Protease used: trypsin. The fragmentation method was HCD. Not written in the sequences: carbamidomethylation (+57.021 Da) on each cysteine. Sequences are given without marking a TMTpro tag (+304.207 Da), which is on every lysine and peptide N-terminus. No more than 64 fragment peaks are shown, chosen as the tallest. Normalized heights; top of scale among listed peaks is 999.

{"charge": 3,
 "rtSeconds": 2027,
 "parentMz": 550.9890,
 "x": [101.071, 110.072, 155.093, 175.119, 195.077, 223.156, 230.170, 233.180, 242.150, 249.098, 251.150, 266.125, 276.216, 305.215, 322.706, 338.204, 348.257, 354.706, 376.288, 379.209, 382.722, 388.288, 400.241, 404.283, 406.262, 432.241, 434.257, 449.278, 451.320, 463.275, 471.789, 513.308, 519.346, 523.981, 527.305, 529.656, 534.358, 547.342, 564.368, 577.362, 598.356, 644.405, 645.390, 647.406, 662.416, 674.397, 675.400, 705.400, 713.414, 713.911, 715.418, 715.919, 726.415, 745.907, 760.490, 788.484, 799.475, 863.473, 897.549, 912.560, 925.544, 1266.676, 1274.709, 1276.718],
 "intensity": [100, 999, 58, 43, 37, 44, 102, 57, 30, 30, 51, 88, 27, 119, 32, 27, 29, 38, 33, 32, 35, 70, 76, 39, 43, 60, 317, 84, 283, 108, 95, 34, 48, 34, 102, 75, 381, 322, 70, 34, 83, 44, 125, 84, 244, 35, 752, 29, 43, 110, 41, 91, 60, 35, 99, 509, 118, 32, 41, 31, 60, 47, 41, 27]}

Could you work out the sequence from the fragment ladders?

The 3+ precursor at m/z 550.9890 corresponds to a neutral mass of 1649.945 Da.

y series, reading in from the C-terminus, initial value water plus a proton (19.018):
y1 451.320: +432.302 = K(+304.21)
y2 598.356: +147.036 = M(+15.99)
y3 726.415: +128.059 = Q
y4 863.473: +137.058 = H
Subtract the last y ion from the whole peptide (MH+): 787.48 = a gap that this step does not resolve

Reading the b ions from the N-terminus, with a proton (1.007) as the start:
b1 434.257: +433.250 = E with the terminal +304.21
b2 547.342: +113.085 = L/I
b3 675.400: +128.058 = Q
b4 788.484: +113.084 = L/I
b5 925.544: +137.060 = H
End of the b ladder to MH+ - H2O: 707.40 = a gap that this step does not resolve

Match = EIQLHQM[Oxidation]K, mass (calc.) = 1649.942 Da. Telling L from I takes more than these masses.

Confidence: 99%
Labelled peaks: 101.071 is imm(Q) | 110.072 is imm(H) | 223.156 is int. LH-CO | 242.150 is int. IQ | 251.150 is int. LH | 266.125 is int. HQ | 305.215 is whole tag | 379.209 is int. QLH | 400.241 is y4-CH4SO^2+ | 406.262 is a1 | 432.241 is y4^2+ | 434.257 is b1 | 451.320 is y1 | 463.275 is b5^2+ | 519.346 is a2 | 527.305 is b6^2+ | 529.656 is prec-CH4SO^3+ | 534.358 is y2-CH4SO | 547.342 is b2 | 598.356 is y2 | 647.406 is a3 | 662.416 is y3-CH4SO | 675.400 is b3 | 726.415 is y3 | 760.490 is a4 | 788.484 is b4 | 799.475 is y4-CH4SO | 863.473 is y4 | 897.549 is a5 | 912.560 is y5-CH4SO | 925.544 is b5